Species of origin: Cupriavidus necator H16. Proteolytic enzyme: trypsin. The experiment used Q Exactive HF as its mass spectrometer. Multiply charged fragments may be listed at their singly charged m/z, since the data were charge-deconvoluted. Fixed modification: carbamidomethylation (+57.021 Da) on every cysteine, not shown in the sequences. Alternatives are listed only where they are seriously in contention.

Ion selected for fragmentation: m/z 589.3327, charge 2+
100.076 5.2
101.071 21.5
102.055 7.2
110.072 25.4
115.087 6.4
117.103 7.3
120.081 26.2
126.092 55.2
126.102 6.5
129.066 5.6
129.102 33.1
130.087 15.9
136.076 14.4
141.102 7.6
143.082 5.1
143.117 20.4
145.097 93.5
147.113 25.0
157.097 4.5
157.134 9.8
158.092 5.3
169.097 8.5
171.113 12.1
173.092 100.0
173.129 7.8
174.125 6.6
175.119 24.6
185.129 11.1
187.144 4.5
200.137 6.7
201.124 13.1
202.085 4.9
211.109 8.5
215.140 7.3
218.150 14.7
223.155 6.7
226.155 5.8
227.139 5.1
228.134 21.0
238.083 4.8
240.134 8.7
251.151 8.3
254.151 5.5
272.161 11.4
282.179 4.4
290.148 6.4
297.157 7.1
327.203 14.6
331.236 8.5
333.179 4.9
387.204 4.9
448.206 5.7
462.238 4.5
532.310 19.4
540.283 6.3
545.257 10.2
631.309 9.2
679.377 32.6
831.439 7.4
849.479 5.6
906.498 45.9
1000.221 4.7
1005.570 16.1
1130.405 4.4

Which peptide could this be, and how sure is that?
TAVGK[+42.0106]FGGSLAK, 0.90

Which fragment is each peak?
147.113 [y1]; 218.150 [y2]; 331.236 [y3]; 532.310 [y6]; 679.377 [y7]; 849.479 [y8]; 906.498 [y9]; 1005.570 [y10]; 173.092 [b2]; 272.161 [b3]; 129.102 [y1-H2O]; 130.087 [y1-NH3]; 200.137 [y2-H2O]; 201.124 [y2-NH3]; 254.151 [b3-H2O]; 145.097 [a2]; 157.097 [int VG]; 157.134 [int LA-CO]; 171.113 [int AV]; 185.129 [int LA]; 228.134 [int GK[+42.0106]]; 327.203 [int VGK[+42.0106]]; 120.081 [immonium F]; 126.092 [immonium K(ac)-NH3]; 143.117 [immonium K(ac)]

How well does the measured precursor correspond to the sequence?
The theoretical value, m/z 589.3324, yields a relative error of +0.5 ppm.

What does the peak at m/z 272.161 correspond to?
m/z 272.161 represents b3, namely the first 3 residues (TAV), charge 1+.

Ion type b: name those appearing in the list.
b2 and b3.

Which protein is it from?
Acetyl-CoA acetyltransferase (phaA, P14611), residues 12 to 23.